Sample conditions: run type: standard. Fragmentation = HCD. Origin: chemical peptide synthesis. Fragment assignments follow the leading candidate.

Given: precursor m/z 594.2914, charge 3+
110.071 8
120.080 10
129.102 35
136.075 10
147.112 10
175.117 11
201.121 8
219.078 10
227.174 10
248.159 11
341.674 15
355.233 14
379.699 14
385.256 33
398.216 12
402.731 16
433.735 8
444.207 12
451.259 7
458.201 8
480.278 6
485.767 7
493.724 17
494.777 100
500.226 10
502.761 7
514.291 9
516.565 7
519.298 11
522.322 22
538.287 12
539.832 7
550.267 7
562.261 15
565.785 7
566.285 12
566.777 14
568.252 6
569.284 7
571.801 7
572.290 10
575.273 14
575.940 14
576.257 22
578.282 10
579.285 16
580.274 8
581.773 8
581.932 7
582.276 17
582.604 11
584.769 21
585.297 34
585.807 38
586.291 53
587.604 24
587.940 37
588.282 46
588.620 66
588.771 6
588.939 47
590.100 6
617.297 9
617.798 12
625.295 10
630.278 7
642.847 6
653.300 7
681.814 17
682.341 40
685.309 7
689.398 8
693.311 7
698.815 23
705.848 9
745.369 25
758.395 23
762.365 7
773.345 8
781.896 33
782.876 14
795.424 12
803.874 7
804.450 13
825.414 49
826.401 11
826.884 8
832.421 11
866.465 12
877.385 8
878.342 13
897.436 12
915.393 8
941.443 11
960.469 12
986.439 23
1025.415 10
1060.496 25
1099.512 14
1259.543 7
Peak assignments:
imm. H	110.07
imm. Y	136.08
y1	175.12
b2	219.08
y5 2+	341.67
y3	385.26
y6 2+	398.22
y7 2+	433.74
b7 2+	458.20
b8 2+	493.72
y4	522.32
b9 2+	550.27
parent-H2O 3+	588.28
parent-NH3 3+	588.62
b10 2+	630.28
y10 2+	642.85
y5	682.34
b11 2+	698.82
y12 2+	781.90
y6	795.42
b13 2+	803.87
y13 2+	825.41
y7	866.47
b7	915.39
b8	986.44
b9	1099.51
b10	1259.54
Matches:
1) MSYDRYVAIC(+57.02)HPLR | 0.99
Modifications: carbamidomethylation on C10 | Chemical formula: C78H121N23O21S2 | Calculated mass: 1779.8549 Da | Precursor mass error: -1.4 ppm